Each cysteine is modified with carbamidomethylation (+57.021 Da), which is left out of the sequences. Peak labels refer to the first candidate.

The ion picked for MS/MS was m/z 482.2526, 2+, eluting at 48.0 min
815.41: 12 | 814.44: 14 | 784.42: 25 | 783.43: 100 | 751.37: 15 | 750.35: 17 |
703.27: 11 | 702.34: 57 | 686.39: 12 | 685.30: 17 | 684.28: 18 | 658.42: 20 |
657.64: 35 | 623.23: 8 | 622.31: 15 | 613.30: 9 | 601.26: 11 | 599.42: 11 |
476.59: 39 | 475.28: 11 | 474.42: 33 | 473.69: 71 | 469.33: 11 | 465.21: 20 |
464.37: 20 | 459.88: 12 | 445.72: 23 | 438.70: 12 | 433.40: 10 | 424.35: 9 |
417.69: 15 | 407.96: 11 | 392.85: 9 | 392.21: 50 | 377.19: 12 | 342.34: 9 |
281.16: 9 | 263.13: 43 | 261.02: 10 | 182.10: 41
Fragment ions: y5+ 622.31, y6+ 750.35, b3+ 342.34, b7+ 814.44, y2-H2O+ 261.02, prec-H2O++ 473.69
Assignment: VNKFPVEM
Confidence in the match: firm
PTMs: none; Elemental formula: C44H70N10O12S; Share of listed intensity explained: 15%; Cleavages seen: 3 of 7; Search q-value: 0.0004; Protein: Heparin cofactor 2 (SERPIND1, P05546); Protein positions: 300-307; Cleavage: one end was not made by the enzyme

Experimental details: This sample is of Homo sapiens origin. Sample conditions: method: Orbitrap Fusion Lumos, chymotrypsin digest, CID. Proteolytic enzyme: chymotrypsin. The data were collected using CID fragmentation. Fragment tolerance: 0.5 m/z.